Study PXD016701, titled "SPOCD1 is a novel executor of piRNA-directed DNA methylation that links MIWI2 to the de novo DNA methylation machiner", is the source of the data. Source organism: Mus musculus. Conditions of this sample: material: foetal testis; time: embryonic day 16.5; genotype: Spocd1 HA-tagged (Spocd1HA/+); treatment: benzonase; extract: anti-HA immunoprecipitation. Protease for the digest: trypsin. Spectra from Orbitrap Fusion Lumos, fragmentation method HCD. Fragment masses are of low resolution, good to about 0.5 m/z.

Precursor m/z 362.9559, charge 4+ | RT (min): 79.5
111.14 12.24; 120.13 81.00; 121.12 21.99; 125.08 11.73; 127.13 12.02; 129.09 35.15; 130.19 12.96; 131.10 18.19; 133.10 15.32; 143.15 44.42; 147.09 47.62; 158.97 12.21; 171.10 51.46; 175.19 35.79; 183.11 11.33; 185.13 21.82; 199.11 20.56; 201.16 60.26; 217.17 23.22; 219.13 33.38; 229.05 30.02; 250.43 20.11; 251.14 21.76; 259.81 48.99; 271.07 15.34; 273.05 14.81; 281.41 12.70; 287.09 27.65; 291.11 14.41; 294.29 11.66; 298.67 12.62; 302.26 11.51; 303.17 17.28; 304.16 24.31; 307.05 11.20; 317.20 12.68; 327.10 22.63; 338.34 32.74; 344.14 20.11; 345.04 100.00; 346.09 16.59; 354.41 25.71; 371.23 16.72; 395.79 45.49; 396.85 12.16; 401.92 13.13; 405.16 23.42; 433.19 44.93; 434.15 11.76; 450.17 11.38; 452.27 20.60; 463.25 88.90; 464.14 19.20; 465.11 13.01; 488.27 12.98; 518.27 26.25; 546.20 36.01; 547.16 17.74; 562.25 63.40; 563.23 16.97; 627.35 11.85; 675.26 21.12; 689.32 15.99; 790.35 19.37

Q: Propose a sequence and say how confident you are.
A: FREILDLVC[Carbamidomethyl]KR
Confidence: confident, 99%

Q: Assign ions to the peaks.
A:
175.19  y1
303.17  y2
463.25  y3
562.25  y4
338.34  y5^2+
790.35  y6
395.79  y6^2+
452.27  y7^2+
304.16  b2
433.19  b3
217.17  b3^2+
546.20  b4
287.09  b2-NH3
405.16  a3
518.27  a4
120.13  immonium F
434.15  b3 M+1
464.14  y3 M+1
563.23  y4 M+1

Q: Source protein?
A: Terminal uridylyltransferase 4 (Tut4, B2RX14), residues 964 to 974.

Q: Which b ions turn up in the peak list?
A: b2, b3 and b4.